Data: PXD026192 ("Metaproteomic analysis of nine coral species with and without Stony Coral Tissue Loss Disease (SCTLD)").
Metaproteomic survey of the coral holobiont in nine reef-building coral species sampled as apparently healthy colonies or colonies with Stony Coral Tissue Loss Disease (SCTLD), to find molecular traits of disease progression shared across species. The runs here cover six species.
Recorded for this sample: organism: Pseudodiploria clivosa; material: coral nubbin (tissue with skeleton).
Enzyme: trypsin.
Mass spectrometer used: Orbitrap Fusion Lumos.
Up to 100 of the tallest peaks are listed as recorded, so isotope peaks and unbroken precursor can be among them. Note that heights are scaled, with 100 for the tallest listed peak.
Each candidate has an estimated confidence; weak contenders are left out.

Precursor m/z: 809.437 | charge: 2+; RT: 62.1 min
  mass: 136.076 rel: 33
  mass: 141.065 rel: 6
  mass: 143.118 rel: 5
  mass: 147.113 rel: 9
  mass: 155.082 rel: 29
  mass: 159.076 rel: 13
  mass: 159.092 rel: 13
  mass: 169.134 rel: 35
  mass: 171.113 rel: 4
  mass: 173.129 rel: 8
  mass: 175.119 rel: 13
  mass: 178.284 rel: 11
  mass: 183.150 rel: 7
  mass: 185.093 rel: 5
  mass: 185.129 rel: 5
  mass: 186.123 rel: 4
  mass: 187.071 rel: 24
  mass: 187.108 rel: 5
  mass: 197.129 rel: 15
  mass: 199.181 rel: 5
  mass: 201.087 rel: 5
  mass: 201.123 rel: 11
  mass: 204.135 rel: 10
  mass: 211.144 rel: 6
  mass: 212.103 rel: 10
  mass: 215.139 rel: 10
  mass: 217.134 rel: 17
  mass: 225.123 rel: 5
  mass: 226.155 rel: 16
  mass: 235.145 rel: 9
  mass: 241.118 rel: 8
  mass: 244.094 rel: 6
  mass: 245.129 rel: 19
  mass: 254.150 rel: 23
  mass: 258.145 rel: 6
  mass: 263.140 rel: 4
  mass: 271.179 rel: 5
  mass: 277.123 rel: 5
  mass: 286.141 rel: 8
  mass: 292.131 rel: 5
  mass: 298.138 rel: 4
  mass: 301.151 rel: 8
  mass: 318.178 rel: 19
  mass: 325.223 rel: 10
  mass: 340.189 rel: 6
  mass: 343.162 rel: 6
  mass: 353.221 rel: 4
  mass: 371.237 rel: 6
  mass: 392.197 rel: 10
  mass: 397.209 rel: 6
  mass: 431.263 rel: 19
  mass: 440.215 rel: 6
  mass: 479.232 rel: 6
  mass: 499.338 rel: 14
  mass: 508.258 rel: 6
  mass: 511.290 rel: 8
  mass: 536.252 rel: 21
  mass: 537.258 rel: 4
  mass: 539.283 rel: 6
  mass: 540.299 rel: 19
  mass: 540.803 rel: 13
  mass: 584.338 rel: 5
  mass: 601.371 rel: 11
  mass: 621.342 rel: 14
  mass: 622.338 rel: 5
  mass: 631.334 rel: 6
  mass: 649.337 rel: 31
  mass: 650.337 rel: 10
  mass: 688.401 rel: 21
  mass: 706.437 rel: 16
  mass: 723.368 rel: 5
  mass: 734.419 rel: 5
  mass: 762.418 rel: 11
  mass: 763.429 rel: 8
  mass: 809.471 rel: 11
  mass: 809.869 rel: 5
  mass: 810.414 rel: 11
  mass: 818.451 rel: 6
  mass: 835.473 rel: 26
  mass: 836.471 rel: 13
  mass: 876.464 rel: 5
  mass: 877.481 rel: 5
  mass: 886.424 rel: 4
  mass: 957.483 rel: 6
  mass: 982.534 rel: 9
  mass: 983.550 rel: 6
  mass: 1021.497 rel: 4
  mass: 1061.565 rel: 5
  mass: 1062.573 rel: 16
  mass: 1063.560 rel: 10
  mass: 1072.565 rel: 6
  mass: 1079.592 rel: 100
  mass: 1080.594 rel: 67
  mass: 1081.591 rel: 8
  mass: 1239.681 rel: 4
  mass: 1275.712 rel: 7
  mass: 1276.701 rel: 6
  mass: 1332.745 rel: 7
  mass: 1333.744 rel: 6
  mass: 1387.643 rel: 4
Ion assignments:
y1	147.113
a2	159.076
y2-H2O	186.123
b2	187.071
y2-NH3	187.108
y2	204.135
int VGP	254.150
a3	258.145
b3	286.141
int FSG	292.131
y3-NH3	301.151
y3	318.178
b4	343.162
int VGPV	353.221
int PFF	392.197
y4	431.263
b5	440.215
int PFFS	479.232
a6	511.290
int PFFSG	536.252
int PFFSG iso1	537.258
b6	539.283
y10++	540.299
y10++ iso1	540.803
y6-NH3	584.338
y6	601.371
int PFFSGI	649.337
int PFFSGI iso1	650.337
y7	688.401
y8	835.473
y8 iso1	836.471
y9	982.534
y10-NH3	1062.573
y10	1079.592
y10 iso1	1080.594
y10 iso2	1081.591
y12	1275.712
y13	1332.745
y13 iso1	1333.744
Possible peptides:
1. GEVGPVPFFSGIINGK	99%
Modifications: none
Molecular formula: C76H116N18O21
Cleavages seen: 13 of 15
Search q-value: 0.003
Neutral mass: 1616.859 Da
Cleavage: one end was not made by the enzyme